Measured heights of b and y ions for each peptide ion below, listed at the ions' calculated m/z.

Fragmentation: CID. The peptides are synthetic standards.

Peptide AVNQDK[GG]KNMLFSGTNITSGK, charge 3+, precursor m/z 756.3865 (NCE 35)
253.153(20) y5^2,285.156(20) b3,291.166(40) y3,310.174(10) y6^2,385.693(20) b6^2,389.209(50) y8^2,392.214(50) y4,413.214(60) b4,432.725(20) y9^2,449.741(20) b7^2,
505.298(40) y5,506.259(100) y10^2,528.241(100) b5,562.801(30) y11^2,572.282(190) b9^2,619.341(140) y6,628.321(30) y12^2,628.824(809) b10^2,685.343(90) y13^2,702.359(380) b11^2,
720.389(440) y7,745.875(170) b12^2,749.390(20) y14^2,770.379(70) b6,774.385(70) b13^2,777.410(430) y8,824.909(70) b14^2,864.442(719) y9,870.459(130) y15^2,881.931(50) b15^2,
898.474(80) b7,927.973(110) y16^2,938.473(90) b16^2,988.997(130) b17^2,992.002(80) y17^2,1011.511(999) y10,1012.517(390) b8,1032.513(70) b18^2,1049.023(170) y18^2,1061.023(20) b19^2,
1098.557(40) y19^2,1124.595(180) y11,1143.557(40) b9,1255.635(20) y12,1256.642(30) b10

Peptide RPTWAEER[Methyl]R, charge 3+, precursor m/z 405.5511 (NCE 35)
173.121(340) y2^2,175.119(220) y1,237.643(999) y3^2,254.161(110) b2,271.148(20) b4^2,302.164(20) y4^2,306.666(40) b5^2,337.683(40) y5^2,345.236(40) y2,355.209(60) b3,
371.188(70) b6^2,430.722(30) y6^2,474.278(30) y3,481.246(100) y7^2,520.767(230) b8^2,529.773(839) y8^2,541.288(70) b4,603.321(20) y4,612.325(60) b5,741.368(400) b6,
870.410(130) b7

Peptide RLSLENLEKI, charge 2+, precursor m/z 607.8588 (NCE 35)
260.197(130) y2,270.192(10) b2,357.224(40) b3,389.239(40) y3,413.743(30) b7^2,470.309(50) b4,502.324(20) y4,542.311(140) b9^2,599.351(380) b5,616.366(30) y5,
713.394(150) b6,826.478(300) b7,955.521(999) b8,1083.616(70) b9

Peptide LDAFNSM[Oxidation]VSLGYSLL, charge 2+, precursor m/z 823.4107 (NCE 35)
300.155(31) b3,332.218(156) y3,447.224(62) b4,495.281(62) y4,552.303(500) y5,561.267(125) b5,648.299(125) b6,665.387(250) y6,752.419(999) y7,795.334(999) b7,
851.487(468) y8,894.403(718) b8,981.435(187) b9,998.523(125) y9,1085.555(187) y10,1094.519(656) b10,1151.540(187) b11,1199.598(125) y11,1314.604(624) b12,1346.666(62) y12,
1401.635(125) b13

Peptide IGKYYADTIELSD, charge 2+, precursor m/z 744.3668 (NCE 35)
221.077(147) y2,299.208(105) b3,334.161(158) y3,456.727(105) b8^2,462.271(179) b4,463.203(284) y4,576.288(168) y5,577.790(431) b10^2,625.334(789) b5,634.332(789) b11^2,
659.314(252) y11^2,677.335(999) y6,687.825(326) y12^2,696.372(694) b6,792.362(158) y7,811.398(484) b7,863.399(284) y8,912.446(242) b8,1025.530(747) b9,1026.463(652) y9,
1154.573(820) b10,1189.526(84) y10,1267.657(568) b11,1374.642(32) y12